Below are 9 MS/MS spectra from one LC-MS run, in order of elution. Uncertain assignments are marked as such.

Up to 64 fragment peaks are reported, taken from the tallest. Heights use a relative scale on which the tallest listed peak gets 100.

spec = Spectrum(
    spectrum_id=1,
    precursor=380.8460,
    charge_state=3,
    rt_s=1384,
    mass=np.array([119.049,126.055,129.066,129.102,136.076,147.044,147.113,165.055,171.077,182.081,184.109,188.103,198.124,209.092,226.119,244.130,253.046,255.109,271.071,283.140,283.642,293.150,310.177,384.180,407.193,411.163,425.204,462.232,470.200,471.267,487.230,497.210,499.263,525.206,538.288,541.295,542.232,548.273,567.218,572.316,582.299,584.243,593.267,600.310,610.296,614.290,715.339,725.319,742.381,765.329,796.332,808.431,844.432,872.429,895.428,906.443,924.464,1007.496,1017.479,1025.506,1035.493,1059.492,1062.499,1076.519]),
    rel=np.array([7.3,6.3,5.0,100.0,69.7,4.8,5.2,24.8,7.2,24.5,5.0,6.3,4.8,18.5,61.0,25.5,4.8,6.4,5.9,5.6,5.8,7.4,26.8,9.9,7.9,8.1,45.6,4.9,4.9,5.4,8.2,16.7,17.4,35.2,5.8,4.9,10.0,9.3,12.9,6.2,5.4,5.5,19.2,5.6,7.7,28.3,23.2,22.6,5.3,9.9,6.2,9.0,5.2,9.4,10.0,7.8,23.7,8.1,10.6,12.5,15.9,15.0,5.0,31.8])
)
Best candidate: unidentified
Neutral mass: 1139.516 Da

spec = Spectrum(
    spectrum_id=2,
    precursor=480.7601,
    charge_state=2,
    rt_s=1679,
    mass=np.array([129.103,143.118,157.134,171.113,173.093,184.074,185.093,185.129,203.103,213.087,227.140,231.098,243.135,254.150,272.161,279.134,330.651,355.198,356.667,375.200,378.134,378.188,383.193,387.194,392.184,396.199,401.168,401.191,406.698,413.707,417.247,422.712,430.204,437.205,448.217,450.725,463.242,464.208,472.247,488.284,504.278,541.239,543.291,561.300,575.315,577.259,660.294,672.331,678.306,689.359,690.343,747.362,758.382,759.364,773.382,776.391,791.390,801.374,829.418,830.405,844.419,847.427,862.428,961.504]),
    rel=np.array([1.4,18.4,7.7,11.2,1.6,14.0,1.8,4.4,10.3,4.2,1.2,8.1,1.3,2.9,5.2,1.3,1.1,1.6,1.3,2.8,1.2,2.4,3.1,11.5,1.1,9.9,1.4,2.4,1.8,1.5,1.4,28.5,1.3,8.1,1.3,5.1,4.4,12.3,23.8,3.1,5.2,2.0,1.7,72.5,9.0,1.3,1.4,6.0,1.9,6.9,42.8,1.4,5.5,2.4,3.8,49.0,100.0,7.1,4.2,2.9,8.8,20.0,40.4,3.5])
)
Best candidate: LASNSIREA, near certain
Mods: none
Formula: C39H69N13O15
Protein: Anaphase-promoting complex subunit 7 (ANAPC7, Q9UJX3)
Neutral mass: 959.506 Da
Order not shown by the fragments: R7-A9
Identified fragments: 776.391 [y_7] | 472.247 [precursor-NH3++] | 847.427 [y_8] | 575.315 [y_5] | 157.134 [a_2] | 689.359 [y_6] | 672.331 [y_6-NH3] | 758.382 [y_7-H2O] | 272.161 [b_3] | 185.129 [b_2] | 829.418 [y_8-H2O] | 488.284 [y_4] | 830.405 [y_8-NH3] | 254.150 [b_3-H2O] | 375.200 [y_3] | 759.364 [y_7-NH3]
Likely co-fragmented peptide: VATEGSREL, 2+, precursor 481.25. Ions: 171.113 [b_2] | 417.247 [y_3] | 504.278 [y_4] | 561.300 [y_5] | 690.343 [y_6] | 791.390 [y_7] | 862.428 [y_8]

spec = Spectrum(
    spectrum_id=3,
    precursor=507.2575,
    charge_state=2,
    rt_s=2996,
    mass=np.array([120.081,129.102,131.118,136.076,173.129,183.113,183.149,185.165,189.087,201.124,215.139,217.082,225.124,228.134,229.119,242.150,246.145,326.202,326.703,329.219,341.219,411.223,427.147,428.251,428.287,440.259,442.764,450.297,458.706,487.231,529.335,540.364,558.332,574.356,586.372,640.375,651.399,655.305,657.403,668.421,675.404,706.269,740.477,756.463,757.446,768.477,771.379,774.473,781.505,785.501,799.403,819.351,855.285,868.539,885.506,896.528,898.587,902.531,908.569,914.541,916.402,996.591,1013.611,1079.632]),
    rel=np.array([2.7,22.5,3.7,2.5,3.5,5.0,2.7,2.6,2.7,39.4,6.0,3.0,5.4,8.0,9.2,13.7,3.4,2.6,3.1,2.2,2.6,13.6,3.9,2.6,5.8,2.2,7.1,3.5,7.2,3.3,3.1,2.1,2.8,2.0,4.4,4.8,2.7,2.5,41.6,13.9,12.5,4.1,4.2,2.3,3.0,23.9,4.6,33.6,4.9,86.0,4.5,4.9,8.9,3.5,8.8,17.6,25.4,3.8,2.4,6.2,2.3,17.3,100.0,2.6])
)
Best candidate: not identified
Neutral mass: 1012.500 Da
Part of the spectrum fits: DIKARALQV, 2+, precursor 507.31. Ions: 229.119 [b_2] | 246.145 [y_2] | 428.251 [b_4] | 657.403 [y_6] | 768.477 [b_7] | 785.501 [y_7] | 896.528 [b_8] | 898.587 [y_8]

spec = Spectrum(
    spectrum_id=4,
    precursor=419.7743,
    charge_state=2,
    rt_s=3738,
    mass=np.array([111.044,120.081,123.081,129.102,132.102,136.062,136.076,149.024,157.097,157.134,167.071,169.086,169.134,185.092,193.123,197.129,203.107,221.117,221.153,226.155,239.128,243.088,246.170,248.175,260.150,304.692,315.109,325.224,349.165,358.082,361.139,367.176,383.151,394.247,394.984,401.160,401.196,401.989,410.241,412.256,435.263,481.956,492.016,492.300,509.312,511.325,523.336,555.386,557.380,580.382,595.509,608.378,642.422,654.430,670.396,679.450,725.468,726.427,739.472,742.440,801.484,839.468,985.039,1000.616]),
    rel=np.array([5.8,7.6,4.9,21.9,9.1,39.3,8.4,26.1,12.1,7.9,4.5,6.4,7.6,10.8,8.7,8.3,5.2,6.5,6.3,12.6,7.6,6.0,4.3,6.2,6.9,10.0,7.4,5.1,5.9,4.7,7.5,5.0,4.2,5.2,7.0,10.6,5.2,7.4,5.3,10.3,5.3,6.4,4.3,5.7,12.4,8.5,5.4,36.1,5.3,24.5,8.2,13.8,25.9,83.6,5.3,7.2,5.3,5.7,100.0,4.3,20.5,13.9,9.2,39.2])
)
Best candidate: VPSPKVVL, very likely
Mods: none
Formula: C40H71N9O10
Neutral mass: 837.534 Da
Order not shown by the fragments: P4-K5
Identified fragments: 739.472 [y_7] | 555.386 [y_5] | 642.422 [y_6] | 580.382 [a_6] | 608.378 [b_6] | 509.312 [b_5] | 412.256 [int(SPKV)] | 304.692 [b_6++] | 132.102 [y_1] | 197.129 [b_2] | 169.134 [a_2] | 410.241 [int(PSPK)] | 325.224 [int(PKV)]

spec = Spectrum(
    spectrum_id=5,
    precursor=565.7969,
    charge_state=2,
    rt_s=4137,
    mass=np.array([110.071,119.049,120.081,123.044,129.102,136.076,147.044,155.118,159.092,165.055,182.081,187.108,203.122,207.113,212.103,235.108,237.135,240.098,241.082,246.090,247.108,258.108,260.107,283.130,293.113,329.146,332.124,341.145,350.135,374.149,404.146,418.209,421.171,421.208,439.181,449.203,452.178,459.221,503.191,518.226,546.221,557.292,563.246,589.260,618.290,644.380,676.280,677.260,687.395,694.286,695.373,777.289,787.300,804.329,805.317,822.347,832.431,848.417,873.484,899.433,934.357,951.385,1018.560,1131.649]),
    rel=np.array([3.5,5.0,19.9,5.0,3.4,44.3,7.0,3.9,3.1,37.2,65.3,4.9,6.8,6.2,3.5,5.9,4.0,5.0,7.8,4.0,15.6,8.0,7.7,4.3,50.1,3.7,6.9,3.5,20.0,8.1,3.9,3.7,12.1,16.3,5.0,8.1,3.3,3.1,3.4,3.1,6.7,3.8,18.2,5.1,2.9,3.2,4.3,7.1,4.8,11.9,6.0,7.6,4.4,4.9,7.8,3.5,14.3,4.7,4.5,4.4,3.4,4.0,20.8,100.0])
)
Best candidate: QETQLIHVY, likely
Neutral mass: 1129.579 Da
Identified fragments: 182.081 [y_1] | 136.076 [Imm-Y] | 832.431 [b_7-H2O] | 258.108 [b_2] | 241.082 [b_2-NH3] | 695.373 [b_6-H2O] | 240.098 [b_2-H2O] | 873.484 [y_7] | 418.209 [y_3] | 110.071 [Imm-H] | 341.145 [b_3-H2O] | 644.380 [y_5]
Likely co-fragmented peptide: FSDVNMQEY, 2+, precursor 566.74. Ions: 235.108 [b_2] | 350.135 [b_3] | 439.181 [y_3] | 449.203 [b_4] | 563.246 [b_5] | 694.286 [b_6] | 822.347 [b_7] | 951.385 [b_8]

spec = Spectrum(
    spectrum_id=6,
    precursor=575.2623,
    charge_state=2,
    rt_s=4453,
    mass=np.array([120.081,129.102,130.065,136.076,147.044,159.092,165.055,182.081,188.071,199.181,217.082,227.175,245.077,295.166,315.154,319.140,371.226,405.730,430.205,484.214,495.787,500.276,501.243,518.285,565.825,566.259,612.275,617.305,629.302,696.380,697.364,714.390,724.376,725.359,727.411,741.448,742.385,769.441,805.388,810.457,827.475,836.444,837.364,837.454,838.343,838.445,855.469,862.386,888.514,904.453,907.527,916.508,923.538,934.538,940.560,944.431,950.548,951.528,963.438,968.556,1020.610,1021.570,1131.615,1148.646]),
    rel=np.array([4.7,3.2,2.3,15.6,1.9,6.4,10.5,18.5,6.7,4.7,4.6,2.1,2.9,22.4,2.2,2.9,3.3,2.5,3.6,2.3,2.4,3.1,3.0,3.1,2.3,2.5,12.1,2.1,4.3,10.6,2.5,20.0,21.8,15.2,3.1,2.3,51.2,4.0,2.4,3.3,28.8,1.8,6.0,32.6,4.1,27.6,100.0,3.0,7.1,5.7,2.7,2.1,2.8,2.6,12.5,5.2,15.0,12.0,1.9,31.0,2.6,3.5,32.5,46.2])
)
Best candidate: WTNMNALHY, likely
Neutral mass: 1148.510 Da
Identified fragments: 182.081 [y_1] | 136.076 [Imm-Y] | 159.092 [Imm-W] | 862.386 [y_7] | 319.140 [y_2] | 566.259 [precursor-H2O++] | 617.305 [y_5] | 963.438 [y_8]

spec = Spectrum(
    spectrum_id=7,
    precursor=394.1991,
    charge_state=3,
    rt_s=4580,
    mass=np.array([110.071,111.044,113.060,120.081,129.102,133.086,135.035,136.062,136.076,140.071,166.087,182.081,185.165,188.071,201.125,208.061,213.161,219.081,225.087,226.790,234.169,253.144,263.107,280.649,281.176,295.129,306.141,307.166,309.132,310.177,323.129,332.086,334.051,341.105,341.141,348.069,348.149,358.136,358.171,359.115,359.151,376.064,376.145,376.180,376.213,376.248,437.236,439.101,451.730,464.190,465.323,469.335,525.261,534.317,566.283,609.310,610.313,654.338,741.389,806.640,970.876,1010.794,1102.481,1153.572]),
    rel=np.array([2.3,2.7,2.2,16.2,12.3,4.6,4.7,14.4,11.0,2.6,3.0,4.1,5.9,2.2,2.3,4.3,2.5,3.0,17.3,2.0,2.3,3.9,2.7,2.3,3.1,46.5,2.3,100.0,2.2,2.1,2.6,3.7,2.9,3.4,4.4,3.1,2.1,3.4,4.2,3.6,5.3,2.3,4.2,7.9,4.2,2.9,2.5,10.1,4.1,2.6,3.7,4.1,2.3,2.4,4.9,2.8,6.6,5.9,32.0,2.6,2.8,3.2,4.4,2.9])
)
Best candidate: not identified
Neutral mass: 1179.575 Da

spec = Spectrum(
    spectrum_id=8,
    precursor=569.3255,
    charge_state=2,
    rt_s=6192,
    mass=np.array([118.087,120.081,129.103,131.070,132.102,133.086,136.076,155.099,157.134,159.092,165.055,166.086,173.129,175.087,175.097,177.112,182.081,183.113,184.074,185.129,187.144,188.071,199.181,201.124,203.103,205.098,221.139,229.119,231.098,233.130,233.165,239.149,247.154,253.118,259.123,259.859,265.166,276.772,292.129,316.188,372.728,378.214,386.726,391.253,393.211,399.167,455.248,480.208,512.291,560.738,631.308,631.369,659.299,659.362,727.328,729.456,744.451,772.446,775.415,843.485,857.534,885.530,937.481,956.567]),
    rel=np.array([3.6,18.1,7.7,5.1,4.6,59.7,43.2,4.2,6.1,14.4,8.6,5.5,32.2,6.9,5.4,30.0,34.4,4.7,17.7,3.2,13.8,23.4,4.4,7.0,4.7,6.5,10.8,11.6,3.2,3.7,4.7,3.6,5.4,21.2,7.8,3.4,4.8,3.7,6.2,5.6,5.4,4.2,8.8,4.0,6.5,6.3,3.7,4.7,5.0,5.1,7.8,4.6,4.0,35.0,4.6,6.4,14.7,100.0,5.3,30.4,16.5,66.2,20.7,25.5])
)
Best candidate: QRNLFILAY, likely
Neutral mass: 1136.636 Da
Identified fragments: 772.446 [b_6] | 885.530 [b_7] | 136.076 [Imm-Y] | 659.362 [b_5] | 182.081 [y_1] | 956.567 [b_8] | 253.118 [y_2] | 120.081 [Imm-F] | 857.534 [a_7] | 744.451 [a_6] | 386.726 [b_6++] | 157.134 [int(LA-CO)] | 512.291 [b_4] | 631.369 [a_5] | 378.214 [b_6-NH3++] | 185.129 [int(LA)]

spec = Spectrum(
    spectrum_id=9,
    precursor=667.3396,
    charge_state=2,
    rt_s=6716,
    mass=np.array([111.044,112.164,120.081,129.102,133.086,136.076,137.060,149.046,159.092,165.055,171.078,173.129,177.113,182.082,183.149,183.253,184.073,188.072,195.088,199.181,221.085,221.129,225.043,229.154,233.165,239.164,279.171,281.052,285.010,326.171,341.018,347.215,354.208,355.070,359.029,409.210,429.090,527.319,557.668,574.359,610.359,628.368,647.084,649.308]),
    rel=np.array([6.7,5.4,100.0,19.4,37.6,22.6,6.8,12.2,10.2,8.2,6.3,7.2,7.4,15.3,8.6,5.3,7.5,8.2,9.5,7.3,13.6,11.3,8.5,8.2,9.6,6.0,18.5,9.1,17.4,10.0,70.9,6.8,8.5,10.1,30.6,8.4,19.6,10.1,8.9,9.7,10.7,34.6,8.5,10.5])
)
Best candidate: not identified
Neutral mass: 1332.665 Da

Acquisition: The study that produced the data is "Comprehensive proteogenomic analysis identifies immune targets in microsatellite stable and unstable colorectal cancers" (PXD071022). This one is from Homo sapiens. The sample: material: primary tumor tissue (colon); clinical group: colorectal signet ring cell carcinoma; extract: HLA class I peptides (W6/32 immunoprecipitation). Take into account that no protease digestion was applied to these peptides. The mass spectrometer was Orbitrap Ascend.